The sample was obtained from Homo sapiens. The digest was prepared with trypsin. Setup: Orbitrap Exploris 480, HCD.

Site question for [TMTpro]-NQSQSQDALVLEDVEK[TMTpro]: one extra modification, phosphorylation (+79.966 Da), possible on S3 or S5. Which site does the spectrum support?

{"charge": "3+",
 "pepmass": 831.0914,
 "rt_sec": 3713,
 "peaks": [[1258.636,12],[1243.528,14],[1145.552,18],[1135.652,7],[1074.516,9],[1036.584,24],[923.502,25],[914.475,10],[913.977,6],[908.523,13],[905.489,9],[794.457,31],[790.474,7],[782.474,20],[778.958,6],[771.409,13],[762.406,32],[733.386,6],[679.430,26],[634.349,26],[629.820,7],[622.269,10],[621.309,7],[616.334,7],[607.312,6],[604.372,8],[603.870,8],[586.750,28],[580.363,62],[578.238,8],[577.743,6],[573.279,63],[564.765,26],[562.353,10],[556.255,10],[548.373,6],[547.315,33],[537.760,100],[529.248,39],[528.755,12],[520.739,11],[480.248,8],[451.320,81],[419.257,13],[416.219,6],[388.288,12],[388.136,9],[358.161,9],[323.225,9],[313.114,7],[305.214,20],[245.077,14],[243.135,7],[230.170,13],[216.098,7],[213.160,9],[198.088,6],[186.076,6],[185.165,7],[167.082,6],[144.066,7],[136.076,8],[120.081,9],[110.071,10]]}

S5 bears the modification, and the peptide is [TMTpro]-NQSQS[Phospho]QDALVLEDVEK[TMTpro]. Looking at b3 at 634.349 and b4 at 762.406, the match is with S5, not with S3.

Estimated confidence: 99%
Annotated peaks: [(451.320, "y1"), (580.363, "y2"), (679.430, "y3"), (794.457, "y4"), (923.502, "y5"), (1036.584, "y6"), (1135.652, "y7"), (419.257, "b1"), (547.315, "b2"), (634.349, "b3"), (762.406, "b4"), (1243.528, "b8"), (562.353, "y2-H2O"), (905.489, "y5-H2O"), (616.334, "b3-H2O"), (1074.516, "b7-H3PO4"), (1145.552, "b8-H3PO4"), (1258.636, "b9-H3PO4"), (185.165, "internal LV-CO"), (198.088, "internal QS-H2O"), (213.160, "internal LV"), (216.098, "internal QS"), (243.135, "internal LE"), (245.077, "internal ED"), (358.161, "internal LED"), (305.214, "cleaved tag")]